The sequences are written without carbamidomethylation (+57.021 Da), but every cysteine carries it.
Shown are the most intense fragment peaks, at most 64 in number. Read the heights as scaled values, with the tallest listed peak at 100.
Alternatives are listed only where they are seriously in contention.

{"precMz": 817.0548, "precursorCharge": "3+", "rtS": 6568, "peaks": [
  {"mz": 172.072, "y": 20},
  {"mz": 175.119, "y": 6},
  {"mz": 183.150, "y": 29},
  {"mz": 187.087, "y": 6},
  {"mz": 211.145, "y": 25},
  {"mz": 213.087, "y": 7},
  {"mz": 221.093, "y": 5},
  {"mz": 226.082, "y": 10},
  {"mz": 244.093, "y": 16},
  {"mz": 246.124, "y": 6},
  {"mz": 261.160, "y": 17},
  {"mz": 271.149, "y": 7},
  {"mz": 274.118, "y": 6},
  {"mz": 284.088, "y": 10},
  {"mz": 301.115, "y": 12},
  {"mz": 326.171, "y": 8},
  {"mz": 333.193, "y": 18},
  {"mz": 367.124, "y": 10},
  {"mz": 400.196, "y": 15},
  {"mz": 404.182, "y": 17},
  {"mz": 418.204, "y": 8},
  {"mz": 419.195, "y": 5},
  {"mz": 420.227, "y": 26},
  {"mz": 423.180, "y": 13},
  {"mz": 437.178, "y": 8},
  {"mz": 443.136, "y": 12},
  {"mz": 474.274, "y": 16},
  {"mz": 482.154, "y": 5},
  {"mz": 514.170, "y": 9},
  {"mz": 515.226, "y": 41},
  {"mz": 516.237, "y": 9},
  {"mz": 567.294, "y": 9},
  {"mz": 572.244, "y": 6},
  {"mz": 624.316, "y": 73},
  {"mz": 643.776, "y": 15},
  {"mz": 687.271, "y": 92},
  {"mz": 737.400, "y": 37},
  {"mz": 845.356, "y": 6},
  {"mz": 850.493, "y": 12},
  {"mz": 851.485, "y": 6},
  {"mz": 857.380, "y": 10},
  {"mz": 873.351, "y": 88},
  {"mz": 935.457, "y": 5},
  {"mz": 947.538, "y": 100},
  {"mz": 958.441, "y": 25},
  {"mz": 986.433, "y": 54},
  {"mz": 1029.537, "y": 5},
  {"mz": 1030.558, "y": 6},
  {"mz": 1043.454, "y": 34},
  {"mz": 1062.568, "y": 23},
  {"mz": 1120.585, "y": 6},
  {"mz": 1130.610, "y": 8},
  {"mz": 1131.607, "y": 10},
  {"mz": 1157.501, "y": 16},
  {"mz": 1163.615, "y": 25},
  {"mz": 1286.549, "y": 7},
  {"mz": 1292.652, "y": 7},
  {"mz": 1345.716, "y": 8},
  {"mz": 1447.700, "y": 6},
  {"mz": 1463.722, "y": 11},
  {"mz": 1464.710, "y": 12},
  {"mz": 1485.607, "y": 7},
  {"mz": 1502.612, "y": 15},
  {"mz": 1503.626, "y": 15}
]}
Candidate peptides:
1. RNEN[+0.9840]GDWLGNETDPLIGFSWK [98%]
Mods: deamidation on N4 | Molecular formula: C109H157N29O36 | Calculated monoisotopic mass: 2448.1346 Da | Mass error: +3.3 ppm | Taxon: Bombyx mori | Neutral mass: 2448.143 Da | Residues whose order the peaks leave open: R1-N2, W20-K21
Peak annotations: 172.072 (int GN) | 183.150 (int PL-CO) | 211.145 (int PL) | 213.087 (int DP) | 226.082 (int NE-H2O) | 244.093 (int NE) | 246.124 (int SW-CO) | 271.149 (b2) | 274.118 (int SW) | 301.115 (int GNE) | 326.171 (int DPL) | 333.193 (y2) | 400.196 (b3) | 420.227 (y3) | 437.178 (b7^2+) | 474.274 (y8^2+) | 515.226 (b4) | 567.294 (y4) | 572.244 (b5) | 624.316 (y5) | 643.776 (b11^2+) | 687.271 (b6) | 737.400 (y6) | 845.356 (a7) | 850.493 (y7) | 873.351 (b7) | 947.538 (y8) | 958.441 (a8) | 986.433 (b8) | 1043.454 (b9) | 1062.568 (y9) | 1157.501 (b10) | 1163.615 (y10) | 1286.549 (b11) | 1292.652 (y11) | 1463.722 (y13) | 1485.607 (b13-NH3) | 1502.612 (b13) | 1503.626 (b13 13C)

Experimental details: Sample species: Bombyx mori. Conditions of this sample: material: whole animal; time: pupa, day 3 post-pupation; stage: pupa. Proteins were cut into peptides with trypsin. Acquisition: HCD on Orbitrap Exploris 480.